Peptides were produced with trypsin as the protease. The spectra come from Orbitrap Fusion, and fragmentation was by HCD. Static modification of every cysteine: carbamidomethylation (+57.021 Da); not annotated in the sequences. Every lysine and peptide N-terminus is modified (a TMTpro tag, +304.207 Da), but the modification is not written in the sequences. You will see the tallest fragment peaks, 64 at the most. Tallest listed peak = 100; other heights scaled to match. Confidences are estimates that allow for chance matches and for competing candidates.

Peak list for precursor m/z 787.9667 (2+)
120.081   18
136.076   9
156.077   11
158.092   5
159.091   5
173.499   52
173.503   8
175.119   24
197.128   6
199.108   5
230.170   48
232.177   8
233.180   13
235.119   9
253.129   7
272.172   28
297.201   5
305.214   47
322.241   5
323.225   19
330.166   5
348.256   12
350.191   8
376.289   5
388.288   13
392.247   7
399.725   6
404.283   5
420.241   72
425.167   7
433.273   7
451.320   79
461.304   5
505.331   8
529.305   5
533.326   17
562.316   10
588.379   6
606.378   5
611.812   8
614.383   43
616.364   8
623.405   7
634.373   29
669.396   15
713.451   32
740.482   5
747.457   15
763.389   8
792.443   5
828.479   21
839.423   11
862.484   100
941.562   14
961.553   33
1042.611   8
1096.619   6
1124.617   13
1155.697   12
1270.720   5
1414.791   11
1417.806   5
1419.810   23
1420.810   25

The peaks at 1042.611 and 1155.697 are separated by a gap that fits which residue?
For a gap of 113.086, the match is leucine or isoleucine (L/I), with residue mass 113.084.

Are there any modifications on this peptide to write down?
No modification to report.

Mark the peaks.
y1 +K (451.320); y2 +Y (614.383); y3 +V (713.451); y4 +D (828.479); y5 +L (941.562); y6 +T (1042.611); y7 +L (1155.697); b1 +D (420.241); b2 +L (533.326); b3 +T (634.373); b4 +L (747.457); b5 +D (862.484); b6 +V (961.553); b7 +Y (1124.617); b3-H2O (616.364); a1 (392.247); a2 (505.331); a3 (606.378); a7 (1096.619); internal TLD (330.166); imm(Y) (136.076); intact tag (305.214)

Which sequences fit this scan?
DLTLDVYK (99%)